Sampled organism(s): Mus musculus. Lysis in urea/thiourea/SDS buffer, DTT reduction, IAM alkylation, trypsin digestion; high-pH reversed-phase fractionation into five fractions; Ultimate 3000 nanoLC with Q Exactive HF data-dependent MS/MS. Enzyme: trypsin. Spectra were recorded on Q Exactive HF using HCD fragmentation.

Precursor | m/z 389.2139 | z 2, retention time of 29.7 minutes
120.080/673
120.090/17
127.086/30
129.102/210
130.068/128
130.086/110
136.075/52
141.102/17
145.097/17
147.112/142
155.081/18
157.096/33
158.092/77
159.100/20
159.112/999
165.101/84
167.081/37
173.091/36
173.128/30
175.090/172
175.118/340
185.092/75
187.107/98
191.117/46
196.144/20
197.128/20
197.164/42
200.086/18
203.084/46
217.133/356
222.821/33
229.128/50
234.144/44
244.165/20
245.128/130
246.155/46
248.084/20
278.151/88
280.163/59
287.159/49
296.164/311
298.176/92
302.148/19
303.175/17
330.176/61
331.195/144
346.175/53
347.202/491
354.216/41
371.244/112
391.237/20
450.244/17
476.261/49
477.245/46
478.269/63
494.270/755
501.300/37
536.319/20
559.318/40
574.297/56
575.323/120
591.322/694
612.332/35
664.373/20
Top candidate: SVPFTAR, probability 0.98
Modified residues: none | Backbone bonds with an ion: 5 of 6 | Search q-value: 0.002 | Protein: Formin-like protein 3 (Fmnl3, Q6ZPF4) | Residues: 1002-1008 | Protein's organism: Mus musculus | Observed mass: 776.413 Da
Fragment ions: 120.08: Imm-F, 145.10: int(TA-CO), 155.08: int(TA-H2O), 158.09: y1-NH3, 159.11: a2, 173.09: int(TA), 175.12: y1, 187.11: b2, 197.13: int(VP), 217.13: int(PF-CO), 229.13: y2-NH3, 245.13: int(PF), 246.16: y2, 287.16: y5-H2O^2, 296.16: y5^2, 330.18: y3-NH3, 346.18: int(PFT), 347.20: y3, 476.26: y4-H2O, 477.25: y4-NH3, 494.27: y4, 574.30: y5-NH3, 591.32: y5